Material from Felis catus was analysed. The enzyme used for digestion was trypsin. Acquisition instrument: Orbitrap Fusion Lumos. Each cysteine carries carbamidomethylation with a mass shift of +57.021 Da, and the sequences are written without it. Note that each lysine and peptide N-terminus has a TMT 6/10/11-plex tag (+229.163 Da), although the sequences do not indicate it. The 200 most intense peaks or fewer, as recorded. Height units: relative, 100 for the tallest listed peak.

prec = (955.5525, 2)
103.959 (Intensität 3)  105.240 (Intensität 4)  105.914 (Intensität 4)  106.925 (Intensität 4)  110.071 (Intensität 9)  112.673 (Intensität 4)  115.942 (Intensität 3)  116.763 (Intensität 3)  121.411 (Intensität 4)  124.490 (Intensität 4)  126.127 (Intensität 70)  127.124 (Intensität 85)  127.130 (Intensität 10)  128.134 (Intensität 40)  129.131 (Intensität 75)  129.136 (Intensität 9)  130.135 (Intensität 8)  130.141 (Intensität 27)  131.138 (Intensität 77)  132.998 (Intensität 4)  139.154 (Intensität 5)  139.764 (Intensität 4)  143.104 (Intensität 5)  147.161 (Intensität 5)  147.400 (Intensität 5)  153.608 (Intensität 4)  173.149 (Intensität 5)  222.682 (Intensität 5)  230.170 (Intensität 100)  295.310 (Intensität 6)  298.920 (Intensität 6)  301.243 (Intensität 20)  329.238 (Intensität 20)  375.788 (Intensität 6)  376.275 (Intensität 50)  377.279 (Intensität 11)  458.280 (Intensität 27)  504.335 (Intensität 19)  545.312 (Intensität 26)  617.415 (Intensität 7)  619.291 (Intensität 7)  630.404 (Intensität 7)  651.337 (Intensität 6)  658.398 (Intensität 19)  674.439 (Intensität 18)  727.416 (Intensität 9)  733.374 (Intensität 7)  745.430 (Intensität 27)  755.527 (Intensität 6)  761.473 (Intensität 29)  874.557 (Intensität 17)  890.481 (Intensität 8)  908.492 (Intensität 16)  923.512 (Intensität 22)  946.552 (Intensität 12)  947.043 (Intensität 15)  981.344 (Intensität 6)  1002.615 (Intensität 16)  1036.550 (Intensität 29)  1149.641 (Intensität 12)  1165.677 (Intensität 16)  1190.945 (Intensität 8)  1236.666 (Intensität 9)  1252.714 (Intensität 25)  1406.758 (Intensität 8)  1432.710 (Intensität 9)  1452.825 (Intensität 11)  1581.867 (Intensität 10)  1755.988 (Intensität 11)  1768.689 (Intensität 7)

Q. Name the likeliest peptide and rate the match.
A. VESLSYQLSGLQK
Estimated probability: 99%

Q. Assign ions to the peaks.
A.
mz,ion
126.13,tag reporter
127.12,tag reporter
127.13,tag reporter
128.13,tag reporter
129.13,tag reporter
129.14,tag reporter
130.14,tag reporter
130.14,tag reporter
131.14,tag reporter
230.17,intact tag
301.24,a1
329.24,b1
376.28,y1
377.28,y1 13C
458.28,b2
504.34,y2
545.31,b3
617.42,y3
630.40,a4
658.40,b4
674.44,y4
727.42,b5-H2O
745.43,b5
761.47,y5
874.56,y6
890.48,b6-H2O
908.49,b6
946.55,precursor-H2O^2
947.04,precursor-NH3^2
1002.62,y7
1036.55,b7
1149.64,b8
1165.68,y8
1236.67,b9
1252.71,y9
1452.83,y11
1581.87,y12

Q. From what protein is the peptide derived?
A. Lamin B2 (LMNB2, A0ABI7YKX7), residues 326 to 338.

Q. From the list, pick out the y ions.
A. y1, y2, y3, y4, y5, y6, y7, y8, y9, y11 and y12.

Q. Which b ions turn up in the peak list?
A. b1, b2, b3, b4, b5, b6, b7, b8 and b9.

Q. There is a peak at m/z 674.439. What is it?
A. Identity of m/z 674.439: y4 - the last 4 residues (GLQK), charge 1+.